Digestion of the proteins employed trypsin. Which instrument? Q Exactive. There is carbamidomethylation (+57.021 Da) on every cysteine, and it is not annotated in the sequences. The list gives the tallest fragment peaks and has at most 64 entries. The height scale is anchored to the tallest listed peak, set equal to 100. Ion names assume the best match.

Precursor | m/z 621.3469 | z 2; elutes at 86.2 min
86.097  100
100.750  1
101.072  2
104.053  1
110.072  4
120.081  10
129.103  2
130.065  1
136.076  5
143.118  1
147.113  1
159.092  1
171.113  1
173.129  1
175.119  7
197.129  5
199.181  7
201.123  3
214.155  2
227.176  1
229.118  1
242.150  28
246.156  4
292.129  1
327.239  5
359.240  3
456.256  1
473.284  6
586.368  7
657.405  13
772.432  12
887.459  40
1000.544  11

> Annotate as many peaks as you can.
ion	m/z
y1	175.119
y2	246.156
y3	359.240
y4	473.284
y5	586.368
y6	657.405
y7	772.432
y8	887.459
y9	1000.544
b3	242.150
y4-NH3	456.256
a2	101.072
a3	214.155
GL-CO internal	143.118
GL internal	171.113
LI-CO internal	199.181
ID-CO internal	201.123
LI internal	227.176
ID internal	229.118
imm L/I	86.097

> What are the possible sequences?
AGLIDDALNLAR
P(correct): 0.99

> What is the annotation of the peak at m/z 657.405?
For m/z 657.405, the assignment is y6: the last 6 residues (ALNLAR), charge 1+.

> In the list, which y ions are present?
y1, y2, y3, y4, y5, y6, y7, y8 and y9.

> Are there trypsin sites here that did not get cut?
Count: 0.

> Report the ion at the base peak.
At m/z 86.097 the ion is imm L/I, which denotes the immonium ion of leucine or isoleucine.